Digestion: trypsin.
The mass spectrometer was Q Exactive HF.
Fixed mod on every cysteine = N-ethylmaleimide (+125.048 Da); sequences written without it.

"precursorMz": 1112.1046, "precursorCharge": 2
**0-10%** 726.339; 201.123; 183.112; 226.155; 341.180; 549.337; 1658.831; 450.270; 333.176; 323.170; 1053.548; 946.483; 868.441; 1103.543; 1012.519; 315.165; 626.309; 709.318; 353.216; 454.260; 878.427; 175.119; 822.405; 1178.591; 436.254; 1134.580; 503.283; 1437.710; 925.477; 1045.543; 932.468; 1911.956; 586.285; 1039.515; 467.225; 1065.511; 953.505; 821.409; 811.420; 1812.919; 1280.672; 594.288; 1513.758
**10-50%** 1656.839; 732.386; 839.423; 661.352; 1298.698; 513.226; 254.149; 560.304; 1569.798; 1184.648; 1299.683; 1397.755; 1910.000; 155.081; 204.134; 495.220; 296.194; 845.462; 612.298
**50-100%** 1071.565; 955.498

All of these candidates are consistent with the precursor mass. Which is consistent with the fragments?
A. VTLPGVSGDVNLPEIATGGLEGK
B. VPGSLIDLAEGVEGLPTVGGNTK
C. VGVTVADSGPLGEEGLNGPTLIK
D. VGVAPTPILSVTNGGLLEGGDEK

Option: A; peptide: VTLPGVSGDVNLPEIATGGLEGK. Looking at matched b and y ions, we get 17 for A, 5 for B, 1 for C and 0 for D.

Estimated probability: 90%
Marked peaks:
155.081	int. PG
183.112	b2-H2O
201.123	b2
204.134	y2
254.149	int. PGV
296.194	b3-H2O
315.165	y3-H2O
333.176	y3
341.180	int. PGVS
450.270	b5-H2O
503.283	y5
513.226	int. PGVSGD
549.337	b6-H2O
560.304	y6
661.352	y7
732.386	y8
845.462	y9
946.483	y20-H2O^2+
955.498	y20^2+
1053.548	y11-H2O
1071.565	y11
1184.648	y12
1280.672	y13-H2O
1298.698	y13
1397.755	y14
1569.798	y16
1656.839	y17
1812.919	y19
1910.000	y20